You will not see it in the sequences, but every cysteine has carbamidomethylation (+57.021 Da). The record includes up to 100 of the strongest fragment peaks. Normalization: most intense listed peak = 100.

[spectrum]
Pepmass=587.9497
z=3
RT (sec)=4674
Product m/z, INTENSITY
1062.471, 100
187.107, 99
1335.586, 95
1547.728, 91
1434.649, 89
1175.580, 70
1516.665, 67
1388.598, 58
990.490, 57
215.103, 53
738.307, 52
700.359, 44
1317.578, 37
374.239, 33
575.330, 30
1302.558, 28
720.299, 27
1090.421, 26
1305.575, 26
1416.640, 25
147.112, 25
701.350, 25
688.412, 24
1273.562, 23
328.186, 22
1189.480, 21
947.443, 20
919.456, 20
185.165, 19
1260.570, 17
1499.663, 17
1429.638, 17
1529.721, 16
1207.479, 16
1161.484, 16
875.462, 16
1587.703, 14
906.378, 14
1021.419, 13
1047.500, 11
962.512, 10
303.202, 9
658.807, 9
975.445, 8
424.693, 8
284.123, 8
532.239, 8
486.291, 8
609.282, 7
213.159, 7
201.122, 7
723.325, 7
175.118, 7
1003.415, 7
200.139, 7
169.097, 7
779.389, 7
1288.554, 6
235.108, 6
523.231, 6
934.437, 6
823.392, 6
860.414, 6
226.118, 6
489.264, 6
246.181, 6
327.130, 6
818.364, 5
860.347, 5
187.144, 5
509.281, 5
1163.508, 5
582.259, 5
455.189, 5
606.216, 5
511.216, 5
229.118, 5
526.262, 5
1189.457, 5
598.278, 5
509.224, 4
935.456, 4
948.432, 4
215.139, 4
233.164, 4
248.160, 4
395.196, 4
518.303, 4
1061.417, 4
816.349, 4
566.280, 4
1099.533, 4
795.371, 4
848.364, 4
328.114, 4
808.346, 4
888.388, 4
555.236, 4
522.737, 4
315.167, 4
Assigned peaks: y1 (147.112), y2 (246.181), y3 (303.202), y4 (374.239), y5 (489.264), y7 (700.359), y10 (1021.419), y10(2+) (511.216), y14 (1335.586), y15 (1434.649), y16 (1547.728), b2 (215.103), b3 (328.186), b11 (1062.471), b13 (1273.562), b14 (1388.598), b16 (1516.665), y10-18 (1003.415), y14-18 (1317.578), y15-18 (1416.640), y16-18 (1529.721), a2 (187.107), int. PA (169.097), int. VL-28 (185.165), int. LS (201.122), int. VL (213.159), int. GGLS (315.167), int. PND (327.130), int. PNDAG (455.189)
Call: DVLVGGLSPADPNDAGVK and a calcium ion in place of two protons (+37.947 Da), position not fixed by the fragments (probable)
Observed mass: 1760.827 Da

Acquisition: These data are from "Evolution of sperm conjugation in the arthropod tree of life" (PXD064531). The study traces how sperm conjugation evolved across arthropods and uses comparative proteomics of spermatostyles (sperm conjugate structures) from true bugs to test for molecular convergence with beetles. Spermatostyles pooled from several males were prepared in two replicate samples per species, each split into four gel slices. Sample details: organism: Cuerna striata; material: spermatostyles (pooled from several males); extract: SDS-PAGE gel slice, in-gel tryptic digest; fraction: gel slice 4. Proteins were subjected to digestion with trypsin. MS instrument: Orbitrap Fusion Lumos.